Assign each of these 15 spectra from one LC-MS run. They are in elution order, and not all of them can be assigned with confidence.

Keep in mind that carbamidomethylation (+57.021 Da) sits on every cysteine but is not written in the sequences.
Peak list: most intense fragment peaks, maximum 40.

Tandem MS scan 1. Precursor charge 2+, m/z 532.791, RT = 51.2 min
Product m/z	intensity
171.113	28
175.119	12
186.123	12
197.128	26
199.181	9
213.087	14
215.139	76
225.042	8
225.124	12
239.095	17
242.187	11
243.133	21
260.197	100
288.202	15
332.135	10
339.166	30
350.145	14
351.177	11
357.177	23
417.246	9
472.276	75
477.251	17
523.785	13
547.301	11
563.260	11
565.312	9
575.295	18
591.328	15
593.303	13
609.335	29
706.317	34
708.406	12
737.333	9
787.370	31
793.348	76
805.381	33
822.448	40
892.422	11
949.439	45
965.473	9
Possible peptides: unknown
Several fragments fit a peptide of similar m/z: IGVSGGDCGIK, charge 2, m/z 531.77; its peaks: b2 171.11, y2 260.20, y4 477.25, y7 706.32, y8 793.35, y9 892.42, y10 949.44

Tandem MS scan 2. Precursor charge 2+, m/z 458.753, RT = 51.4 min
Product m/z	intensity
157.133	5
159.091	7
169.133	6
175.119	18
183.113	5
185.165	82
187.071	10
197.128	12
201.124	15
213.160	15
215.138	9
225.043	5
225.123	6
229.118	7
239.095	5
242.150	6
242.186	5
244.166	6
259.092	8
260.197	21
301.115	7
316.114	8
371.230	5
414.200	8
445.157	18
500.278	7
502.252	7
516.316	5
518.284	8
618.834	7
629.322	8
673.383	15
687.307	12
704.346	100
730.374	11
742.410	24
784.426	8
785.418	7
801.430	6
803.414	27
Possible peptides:
  LVGEEEIK, probability 80%
  something unlisted, probability 20%
Interpreted peaks:
mz,ion
185.17,a2
187.07,internal-GE
213.16,b2
242.19,a3
259.09,internal-EE
260.20,y2
316.11,internal-GEE
371.23,y3-H2O
445.16,internal-GEEE
518.28,y4
704.35,y6
803.41,y7

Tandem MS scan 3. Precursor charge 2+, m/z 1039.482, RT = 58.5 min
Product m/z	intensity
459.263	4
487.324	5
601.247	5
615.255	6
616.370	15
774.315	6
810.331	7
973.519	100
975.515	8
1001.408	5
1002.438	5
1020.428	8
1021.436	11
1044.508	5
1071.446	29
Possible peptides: unassigned

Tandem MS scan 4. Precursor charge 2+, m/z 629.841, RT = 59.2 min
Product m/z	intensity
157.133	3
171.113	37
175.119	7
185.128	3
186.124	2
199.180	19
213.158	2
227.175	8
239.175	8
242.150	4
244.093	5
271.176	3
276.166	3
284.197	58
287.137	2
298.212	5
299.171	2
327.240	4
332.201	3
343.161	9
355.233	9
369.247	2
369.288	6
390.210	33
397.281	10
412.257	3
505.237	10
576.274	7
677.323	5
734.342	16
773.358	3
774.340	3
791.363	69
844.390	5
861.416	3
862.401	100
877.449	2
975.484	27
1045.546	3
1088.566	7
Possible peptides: no reliable match

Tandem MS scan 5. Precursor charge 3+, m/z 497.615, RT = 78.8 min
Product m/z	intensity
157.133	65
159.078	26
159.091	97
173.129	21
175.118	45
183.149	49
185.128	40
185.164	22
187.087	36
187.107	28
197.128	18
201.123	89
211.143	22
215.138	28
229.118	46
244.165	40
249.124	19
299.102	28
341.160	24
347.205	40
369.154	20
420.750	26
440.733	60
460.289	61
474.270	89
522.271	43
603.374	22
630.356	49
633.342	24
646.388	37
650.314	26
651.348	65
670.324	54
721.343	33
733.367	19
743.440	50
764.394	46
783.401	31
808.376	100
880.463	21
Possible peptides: unassigned

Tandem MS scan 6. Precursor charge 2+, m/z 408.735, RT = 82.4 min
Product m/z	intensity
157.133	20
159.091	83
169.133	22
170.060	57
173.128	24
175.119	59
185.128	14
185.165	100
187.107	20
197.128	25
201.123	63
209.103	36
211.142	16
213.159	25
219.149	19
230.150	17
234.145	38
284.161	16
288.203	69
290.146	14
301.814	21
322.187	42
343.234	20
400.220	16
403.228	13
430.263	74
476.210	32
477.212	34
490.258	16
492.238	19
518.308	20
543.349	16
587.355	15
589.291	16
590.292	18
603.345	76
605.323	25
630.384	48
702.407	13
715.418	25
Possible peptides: no reliable match

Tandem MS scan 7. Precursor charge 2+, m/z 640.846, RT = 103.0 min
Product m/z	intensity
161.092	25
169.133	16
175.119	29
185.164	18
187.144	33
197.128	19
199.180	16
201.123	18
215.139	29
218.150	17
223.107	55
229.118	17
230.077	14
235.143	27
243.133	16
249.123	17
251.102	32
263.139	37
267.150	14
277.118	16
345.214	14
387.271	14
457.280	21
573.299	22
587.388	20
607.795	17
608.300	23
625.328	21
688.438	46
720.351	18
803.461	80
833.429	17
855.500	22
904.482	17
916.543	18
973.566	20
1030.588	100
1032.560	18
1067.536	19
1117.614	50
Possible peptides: unknown

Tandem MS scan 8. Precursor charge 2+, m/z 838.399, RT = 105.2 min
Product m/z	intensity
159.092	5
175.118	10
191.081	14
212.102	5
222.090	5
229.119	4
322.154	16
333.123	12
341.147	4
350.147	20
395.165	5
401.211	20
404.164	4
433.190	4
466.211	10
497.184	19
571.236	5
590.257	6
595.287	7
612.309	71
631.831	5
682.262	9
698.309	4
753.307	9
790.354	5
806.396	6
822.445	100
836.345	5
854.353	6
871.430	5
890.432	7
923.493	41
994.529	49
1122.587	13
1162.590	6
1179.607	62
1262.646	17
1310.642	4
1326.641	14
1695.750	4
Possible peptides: no confident match

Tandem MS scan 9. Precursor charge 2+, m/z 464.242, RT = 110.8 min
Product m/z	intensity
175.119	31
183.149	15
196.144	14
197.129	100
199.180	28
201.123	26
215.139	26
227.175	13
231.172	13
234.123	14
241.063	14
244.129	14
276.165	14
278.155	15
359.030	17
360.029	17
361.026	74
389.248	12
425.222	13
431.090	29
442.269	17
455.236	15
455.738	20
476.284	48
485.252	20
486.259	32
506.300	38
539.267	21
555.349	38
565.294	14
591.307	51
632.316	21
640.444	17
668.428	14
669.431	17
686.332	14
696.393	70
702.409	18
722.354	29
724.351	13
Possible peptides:
  QLFNFMK, probability 75%
  something unlisted, probability 25%
Interpreted peaks:
mz,ion
278.16,y2
425.22,y3
455.24,prec-H2O^2+
485.25,b4-H2O
539.27,y4
632.32,b5-H2O
686.33,y5
Probably mixed in: KDVVILMDSLTR, charge 3, m/z 463.93; its peaks: y1 175.12, b2 244.13, y2 276.17, y3 389.25, b4 442.27, y4 476.28, b5 555.35, y5 591.31, y6 722.35

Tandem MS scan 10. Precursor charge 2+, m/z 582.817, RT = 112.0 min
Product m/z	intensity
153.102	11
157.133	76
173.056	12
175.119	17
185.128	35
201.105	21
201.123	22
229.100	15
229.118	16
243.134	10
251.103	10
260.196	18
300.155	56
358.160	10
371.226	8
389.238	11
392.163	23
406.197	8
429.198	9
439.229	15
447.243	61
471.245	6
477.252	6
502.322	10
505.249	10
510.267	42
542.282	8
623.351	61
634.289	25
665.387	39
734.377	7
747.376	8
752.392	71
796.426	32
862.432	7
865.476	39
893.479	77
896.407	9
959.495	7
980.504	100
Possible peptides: no reliable match

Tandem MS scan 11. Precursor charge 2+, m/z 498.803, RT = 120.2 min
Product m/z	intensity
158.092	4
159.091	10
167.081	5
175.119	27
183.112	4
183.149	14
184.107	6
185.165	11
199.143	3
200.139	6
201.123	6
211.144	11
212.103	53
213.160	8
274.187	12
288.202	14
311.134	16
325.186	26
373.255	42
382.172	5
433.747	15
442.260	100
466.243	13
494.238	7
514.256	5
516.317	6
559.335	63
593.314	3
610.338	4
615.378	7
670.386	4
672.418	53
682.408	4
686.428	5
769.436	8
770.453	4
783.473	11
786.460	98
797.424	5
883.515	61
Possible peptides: no confident match

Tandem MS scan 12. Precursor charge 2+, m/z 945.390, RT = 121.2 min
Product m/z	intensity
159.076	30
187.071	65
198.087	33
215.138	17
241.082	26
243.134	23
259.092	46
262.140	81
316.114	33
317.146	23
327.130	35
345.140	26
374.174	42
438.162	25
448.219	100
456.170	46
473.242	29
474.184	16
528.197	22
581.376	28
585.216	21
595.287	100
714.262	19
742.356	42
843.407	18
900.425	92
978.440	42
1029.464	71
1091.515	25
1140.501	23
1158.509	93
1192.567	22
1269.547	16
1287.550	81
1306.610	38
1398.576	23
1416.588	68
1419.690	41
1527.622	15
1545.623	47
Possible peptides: unknown

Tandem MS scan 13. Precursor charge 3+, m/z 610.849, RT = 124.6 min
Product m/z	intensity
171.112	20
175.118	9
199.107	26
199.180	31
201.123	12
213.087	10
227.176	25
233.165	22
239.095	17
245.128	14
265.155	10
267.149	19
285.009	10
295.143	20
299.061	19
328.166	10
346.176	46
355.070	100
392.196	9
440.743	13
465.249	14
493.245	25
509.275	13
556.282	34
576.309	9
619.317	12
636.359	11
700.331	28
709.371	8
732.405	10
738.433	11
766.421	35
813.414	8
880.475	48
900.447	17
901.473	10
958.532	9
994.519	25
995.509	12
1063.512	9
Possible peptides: no peptide assigned

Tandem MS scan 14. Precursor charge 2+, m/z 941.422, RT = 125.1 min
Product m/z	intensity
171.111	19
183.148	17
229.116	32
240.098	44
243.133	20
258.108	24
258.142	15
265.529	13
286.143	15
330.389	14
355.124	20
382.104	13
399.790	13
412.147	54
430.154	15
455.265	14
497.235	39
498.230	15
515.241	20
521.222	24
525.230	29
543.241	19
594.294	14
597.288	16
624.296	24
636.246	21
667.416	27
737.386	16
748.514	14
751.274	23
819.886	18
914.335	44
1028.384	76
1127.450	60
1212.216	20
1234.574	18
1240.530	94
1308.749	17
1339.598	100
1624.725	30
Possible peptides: no confident match

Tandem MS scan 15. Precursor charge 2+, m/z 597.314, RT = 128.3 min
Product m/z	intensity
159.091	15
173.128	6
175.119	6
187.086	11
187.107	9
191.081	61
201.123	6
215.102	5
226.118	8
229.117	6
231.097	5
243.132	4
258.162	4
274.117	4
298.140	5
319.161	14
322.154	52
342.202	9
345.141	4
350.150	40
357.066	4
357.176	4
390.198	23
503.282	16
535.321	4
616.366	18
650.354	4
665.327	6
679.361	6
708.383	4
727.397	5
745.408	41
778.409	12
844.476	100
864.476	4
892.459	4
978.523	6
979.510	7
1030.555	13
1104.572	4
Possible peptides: not identified

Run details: Sample origin: Aquifex aeolicus. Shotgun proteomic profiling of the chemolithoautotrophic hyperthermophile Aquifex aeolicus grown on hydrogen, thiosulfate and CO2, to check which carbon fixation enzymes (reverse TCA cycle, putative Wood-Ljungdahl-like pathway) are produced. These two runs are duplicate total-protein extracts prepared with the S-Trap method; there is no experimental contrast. Sample details: strain: VF5; material: cells; medium: SME mineral medium with thiosulfate under H2/CO2; time: late exponential phase; extract: total protein extract (5% SDS), S-Trap digestion. Digestion of the proteins employed trypsin. Spectra from Q Exactive, fragmentation method HCD.